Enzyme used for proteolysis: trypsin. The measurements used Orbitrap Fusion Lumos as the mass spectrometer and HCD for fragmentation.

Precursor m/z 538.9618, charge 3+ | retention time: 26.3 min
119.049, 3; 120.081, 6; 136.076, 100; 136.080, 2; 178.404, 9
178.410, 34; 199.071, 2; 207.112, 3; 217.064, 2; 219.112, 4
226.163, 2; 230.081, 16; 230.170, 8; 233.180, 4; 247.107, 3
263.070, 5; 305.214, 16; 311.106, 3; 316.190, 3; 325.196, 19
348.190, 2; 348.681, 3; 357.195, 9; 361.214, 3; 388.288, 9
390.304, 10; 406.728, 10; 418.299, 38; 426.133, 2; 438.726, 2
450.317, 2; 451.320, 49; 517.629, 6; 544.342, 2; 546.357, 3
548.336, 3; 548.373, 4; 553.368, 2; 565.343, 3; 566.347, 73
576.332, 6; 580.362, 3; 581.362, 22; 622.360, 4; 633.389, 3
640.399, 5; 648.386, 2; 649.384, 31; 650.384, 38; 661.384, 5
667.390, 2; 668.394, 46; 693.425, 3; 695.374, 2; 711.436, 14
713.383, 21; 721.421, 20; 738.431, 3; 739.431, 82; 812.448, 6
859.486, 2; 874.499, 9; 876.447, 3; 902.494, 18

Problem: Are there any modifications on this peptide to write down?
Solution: Yes. Mods: a TMTpro tag on the N-terminus, oxidation on M6 and a TMTpro tag on K8.

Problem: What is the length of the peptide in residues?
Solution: 8 amino acid residues.

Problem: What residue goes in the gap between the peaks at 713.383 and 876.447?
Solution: Observed difference: 163.064. Matching residue: tyrosine (Y). Residue mass: 163.063.

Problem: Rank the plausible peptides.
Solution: [+304.2071]-IYSAYM[+15.9949]DK[+304.2071]
Confidence in the match: very strong

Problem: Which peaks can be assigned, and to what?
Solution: 136.076 Imm-Y, 739.431 b4, 566.347 y2, 451.320 y1, 668.394 b3, 418.299 b1, 650.384 b3-H2O, 649.384 y3-CH4SO, 581.362 b2, 713.383 y3, 721.421 b4-H2O, 325.196 y3-CH4SO++, 902.494 b5, 305.214 whole tag, 711.436 a4, 406.728 y4-CH4SO++, 390.304 a1, 874.499 a5, 357.195 y3++, 517.629 precursor-CH4SO+++, 812.448 y4-CH4SO, 640.399 a3, 263.070 internal M[+15.9949]D, 311.106 internal YM[+15.9949], 876.447 y4, 548.336 y2-H2O, 348.681 y3-NH3++, 348.190 y3-H2O++, 553.368 a2, 226.163 y1++, 695.374 y3-H2O, 438.726 y4++, 426.133 internal YM[+15.9949]D

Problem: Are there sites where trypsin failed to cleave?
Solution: No.

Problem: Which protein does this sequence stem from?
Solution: Low-density lipoprotein receptor-related protein 8 (LRP8, Q14114), residues 474 to 481.

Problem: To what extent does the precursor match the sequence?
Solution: The m/z calculates to 538.9613, so the error is +1.0 ppm.

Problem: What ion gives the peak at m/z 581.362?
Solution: m/z 581.362 corresponds to b2, i.e. the first 2 residues (IY), charge 1+.